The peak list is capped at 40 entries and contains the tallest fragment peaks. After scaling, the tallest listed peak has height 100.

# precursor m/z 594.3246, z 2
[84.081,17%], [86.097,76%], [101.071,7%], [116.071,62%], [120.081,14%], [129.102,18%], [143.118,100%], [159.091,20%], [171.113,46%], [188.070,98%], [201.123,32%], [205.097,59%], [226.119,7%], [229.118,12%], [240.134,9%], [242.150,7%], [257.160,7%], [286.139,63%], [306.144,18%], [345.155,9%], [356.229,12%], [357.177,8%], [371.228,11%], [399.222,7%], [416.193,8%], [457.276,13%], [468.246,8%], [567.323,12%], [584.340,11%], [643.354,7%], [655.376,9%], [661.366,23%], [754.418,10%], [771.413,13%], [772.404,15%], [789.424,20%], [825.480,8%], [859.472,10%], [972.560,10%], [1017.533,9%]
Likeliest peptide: GLDIQKVAGTW
ID confidence: 0.99
Modifications: none
Molecular formula: C54H86N14O16
Theoretical neutral mass: 1186.6346 Da
Error: +0.0 ppm
Matched intensity: 69%
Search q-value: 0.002
Cleavage: one end was not made by the enzyme
Order taken from the database: G1-L2, V7-A8
Assigned peaks: 84.081 [imm(K-NH3)], 86.097 [imm(L/I)], 101.071 [imm(Q)], 143.118 [a2], 159.091 [imm(W)], 171.113 [b2], 201.123 [internal LD-CO], 205.097 [y1], 229.118 [internal LD], 242.150 [internal IQ], 257.160 [internal QK], 286.139 [b3], 306.144 [y2], 345.155 [y3-H2O], 356.229 [internal QKV], 357.177 [internal DIQ], 371.228 [a4], 399.222 [b4], 416.193 [y4-H2O], 643.354 [y6-H2O], 655.376 [b6], 661.366 [y6], 771.413 [y7-H2O], 772.404 [y7-NH3], 789.424 [y7], 825.480 [b8], 1017.533 [y9]

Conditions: The study covers Bos taurus and Ovis aries. Conditions of this sample: material: cheese; extract: water extract, Folch upper phase, C18 SPE peptides. Digestion was done with trypsin. The mass spectrometer used for acquisition was Q Exactive.